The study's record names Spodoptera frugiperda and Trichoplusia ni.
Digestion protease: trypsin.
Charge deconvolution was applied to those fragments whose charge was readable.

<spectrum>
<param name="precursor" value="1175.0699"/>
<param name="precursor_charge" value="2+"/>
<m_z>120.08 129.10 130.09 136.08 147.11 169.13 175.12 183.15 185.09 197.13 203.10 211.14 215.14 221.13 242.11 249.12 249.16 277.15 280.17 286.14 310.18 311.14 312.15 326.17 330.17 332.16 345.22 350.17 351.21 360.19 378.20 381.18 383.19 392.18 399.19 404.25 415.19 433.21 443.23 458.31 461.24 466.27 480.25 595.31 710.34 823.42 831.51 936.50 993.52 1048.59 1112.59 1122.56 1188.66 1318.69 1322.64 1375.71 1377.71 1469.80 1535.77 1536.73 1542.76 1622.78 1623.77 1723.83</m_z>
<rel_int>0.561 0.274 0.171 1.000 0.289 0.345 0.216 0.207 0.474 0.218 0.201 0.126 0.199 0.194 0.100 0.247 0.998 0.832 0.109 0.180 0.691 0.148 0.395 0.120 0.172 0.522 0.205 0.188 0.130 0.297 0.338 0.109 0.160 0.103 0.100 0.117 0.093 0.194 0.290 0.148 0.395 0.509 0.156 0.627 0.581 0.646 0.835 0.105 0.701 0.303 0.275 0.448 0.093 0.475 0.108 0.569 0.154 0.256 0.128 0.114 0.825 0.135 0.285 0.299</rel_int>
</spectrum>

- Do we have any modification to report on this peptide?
  Yes. On the peptide: carbamidomethylation on C8.

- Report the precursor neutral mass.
  That works out to 2348.125 Da: (m/z − 1.00728) × 2.

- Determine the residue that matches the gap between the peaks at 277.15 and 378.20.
  Subtraction gives 101.05, which matches the residue mass of threonine (T) (101.05).

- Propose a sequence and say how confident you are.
  YITTFTSC(cam)GPVEGILDEGVYK
Match probability: 0.99

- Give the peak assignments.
  136.08 imm(Y), 249.16 a2, 277.15 b2, 993.52 y9, 310.18 y2, 823.42 y7, 595.31 y5, 710.34 y6, 1375.71 y13, 120.08 imm(F), 332.16 TTF-H2O internal, 466.27 y4, 1318.69 y12, 185.09 TT-H2O internal, 1122.56 y10, 461.24 b4-H2O, 169.13 PV-CO internal, 378.20 b3, 1723.83 y16, 360.19 b3-H2O, 147.11 y1, 129.10 y1-H2O, 249.12 TF internal, 197.13 PV internal, 203.10 TT internal, 215.14 IT internal, 221.13 TF-CO internal, 350.17 TTF internal, 286.14 VEG internal, 130.09 y1-NH3, 383.19 GPVE internal, 1622.78 y15, 326.17 PVE internal, 936.50 y8

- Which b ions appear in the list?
  b2 and b3.

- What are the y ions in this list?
  y1, y2, y4, y5, y6, y7, y8, y9, y10, y12, y13, y15 and y16.

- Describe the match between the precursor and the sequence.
  Computed m/z 1175.0696, giving +0.3 ppm error.